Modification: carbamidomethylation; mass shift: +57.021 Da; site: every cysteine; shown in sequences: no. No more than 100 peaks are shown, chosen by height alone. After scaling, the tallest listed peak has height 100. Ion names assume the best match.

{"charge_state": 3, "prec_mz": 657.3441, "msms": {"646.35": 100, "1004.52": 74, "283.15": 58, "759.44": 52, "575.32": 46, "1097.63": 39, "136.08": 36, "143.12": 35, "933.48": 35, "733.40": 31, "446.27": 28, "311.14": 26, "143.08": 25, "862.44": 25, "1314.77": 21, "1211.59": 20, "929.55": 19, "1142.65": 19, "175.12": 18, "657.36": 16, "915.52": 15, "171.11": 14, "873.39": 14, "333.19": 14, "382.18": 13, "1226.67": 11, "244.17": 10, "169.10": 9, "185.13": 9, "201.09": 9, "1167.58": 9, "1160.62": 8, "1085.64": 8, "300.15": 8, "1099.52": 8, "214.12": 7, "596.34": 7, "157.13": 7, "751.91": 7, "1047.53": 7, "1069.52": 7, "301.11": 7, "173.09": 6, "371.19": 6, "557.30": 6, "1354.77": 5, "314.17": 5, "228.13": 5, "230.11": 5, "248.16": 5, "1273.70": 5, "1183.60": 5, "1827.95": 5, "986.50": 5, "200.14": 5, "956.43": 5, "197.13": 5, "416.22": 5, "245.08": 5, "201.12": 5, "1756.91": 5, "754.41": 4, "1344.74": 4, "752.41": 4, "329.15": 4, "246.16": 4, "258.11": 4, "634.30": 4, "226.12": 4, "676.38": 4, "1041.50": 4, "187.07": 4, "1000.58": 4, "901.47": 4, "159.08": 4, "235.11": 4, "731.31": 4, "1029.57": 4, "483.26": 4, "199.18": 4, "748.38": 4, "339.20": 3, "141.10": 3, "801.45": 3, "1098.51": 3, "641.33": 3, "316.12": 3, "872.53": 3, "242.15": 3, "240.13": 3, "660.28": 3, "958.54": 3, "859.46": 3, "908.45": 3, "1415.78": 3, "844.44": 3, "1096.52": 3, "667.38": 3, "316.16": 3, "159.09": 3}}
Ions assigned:
* 141.10 = int(PA-28)
* 143.08 = b2
* 143.12 = int(GL-28)
* 157.13 = int(LA-28)
* 159.08 = int(SA)
* 169.10 = int(PA)
* 171.11 = int(GL)
* 173.09 = int(AE-28)
* 175.12 = y1
* 185.13 = int(LA)
* 187.07 = int(AD)
* 200.14 = int(AK)
* 201.09 = int(AE)
* 201.12 = int(LS)
* 214.12 = b3
* 226.12 = int(PAG)
* 242.15 = int(AGL)
* 245.08 = int(DE)
* 246.16 = y2
* 258.11 = int(AAD)
* 311.14 = b4-18
* 314.17 = int(LAE)
* 316.12 = int(ADE)
* 316.16 = y3-17
* 329.15 = b4
* 333.19 = y3
* 339.20 = int(PAGL)
* 416.22 = int(ESAK)
* 446.27 = y4
* 557.30 = y5-18
* 575.32 = y5
* 646.35 = y6
* 759.44 = y7
* 872.53 = y8
* 873.39 = b9
* 929.55 = y9
* 1000.58 = y10
* 1041.50 = b11
* 1097.63 = y11
* 1098.51 = b12
* 1183.60 = a13
* 1211.59 = b13
* 1226.67 = y12
* 1354.77 = y13
* 1756.91 = y17
* 1827.95 = y18
Ranking:
1) AAADESAKEPAGLLAELSAR (99%)
PTMs: none; Monoisotopic mass: 1969.0116 Da; Share of listed intensity explained: 53%; Cleavages seen: 16 of 19; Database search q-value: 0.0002; From protein: Response regulator PleD (pleD1, A0ABY3Z258); Organism: Streptomyces rimosus; Measured neutral mass: 1969.010 Da; Residues the ladder does not order: E5-A7

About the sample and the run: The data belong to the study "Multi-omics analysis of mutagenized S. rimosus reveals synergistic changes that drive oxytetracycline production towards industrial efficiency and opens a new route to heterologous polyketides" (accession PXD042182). Material from Streptomyces rimosus subsp. rimosus was analysed. Recorded for this sample: material: cells. The proteins underwent trypsin digestion. For these measurements the instrument was Q Exactive HF. Charge deconvolution was applied to those fragments whose charge was readable.